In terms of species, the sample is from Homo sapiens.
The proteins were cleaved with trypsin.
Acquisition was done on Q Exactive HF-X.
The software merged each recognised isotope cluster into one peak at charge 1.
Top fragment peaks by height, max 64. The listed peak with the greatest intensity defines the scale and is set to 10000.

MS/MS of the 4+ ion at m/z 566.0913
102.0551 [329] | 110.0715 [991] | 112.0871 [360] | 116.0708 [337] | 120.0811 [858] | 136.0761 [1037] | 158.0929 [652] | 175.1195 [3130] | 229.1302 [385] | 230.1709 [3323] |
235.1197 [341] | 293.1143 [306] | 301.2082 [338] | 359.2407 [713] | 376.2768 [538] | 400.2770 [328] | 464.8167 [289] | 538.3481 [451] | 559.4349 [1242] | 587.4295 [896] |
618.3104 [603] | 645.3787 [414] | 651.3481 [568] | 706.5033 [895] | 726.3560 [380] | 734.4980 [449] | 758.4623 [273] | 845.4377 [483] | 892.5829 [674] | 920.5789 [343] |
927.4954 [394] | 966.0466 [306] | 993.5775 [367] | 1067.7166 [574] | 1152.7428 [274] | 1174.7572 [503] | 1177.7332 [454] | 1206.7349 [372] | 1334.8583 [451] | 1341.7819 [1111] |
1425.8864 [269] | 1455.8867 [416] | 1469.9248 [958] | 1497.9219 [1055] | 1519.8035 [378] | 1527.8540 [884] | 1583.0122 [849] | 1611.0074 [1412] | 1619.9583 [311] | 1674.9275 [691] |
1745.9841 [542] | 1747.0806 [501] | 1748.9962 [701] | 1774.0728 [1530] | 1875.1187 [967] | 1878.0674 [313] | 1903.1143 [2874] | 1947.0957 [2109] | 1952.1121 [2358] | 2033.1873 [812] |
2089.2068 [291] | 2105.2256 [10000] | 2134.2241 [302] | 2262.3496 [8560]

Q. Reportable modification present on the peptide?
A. Yes. To be listed: a TMT 6/10/11-plex tag on the N-terminus, a TMT 6/10/11-plex tag on K1 and a TMT 6/10/11-plex tag on K5.

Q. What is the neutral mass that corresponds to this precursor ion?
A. The neutral mass is 2260.336 Da, from (m/z − 1.00728) × 4.

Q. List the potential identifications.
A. (+229.16)-K(+229.16)FWGK(+229.16)YLYEIAR
Reliability: 99%

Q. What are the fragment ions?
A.
  102.0551 Imm-E
  112.0871 Imm-R-NH3
  120.0811 Imm-F
  136.0761 Imm-Y
  158.0929 y_1-NH3
  175.1195 y_1
  229.1302 y_2-NH3
  230.1709 intact tag
  359.2407 y_3
  559.4349 a_1
  587.4295 b_1
  651.3481 y_5
  706.5033 a_2
  734.4980 b_2
  892.5829 a_3
  920.5789 b_3
  927.4954 y_7
  1334.8583 b_5
  1341.7819 y_9
  1469.9248 a_6
  1497.9219 b_6
  1527.8540 y_10
  1583.0122 a_7
  1611.0074 b_7
  1674.9275 y_11
  1774.0728 b_8
  1875.1187 a_9
  1903.1143 b_9

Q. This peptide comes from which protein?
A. Albumin (ALB, P02769, Bos taurus), residues 156 to 167.

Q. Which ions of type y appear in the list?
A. y1, y3, y5, y7, y9, y10 and y11.

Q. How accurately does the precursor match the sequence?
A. We calculate m/z 566.0908, so the error is +0.9 ppm.

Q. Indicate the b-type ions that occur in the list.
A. b1, b2, b3, b5, b6, b7, b8 and b9.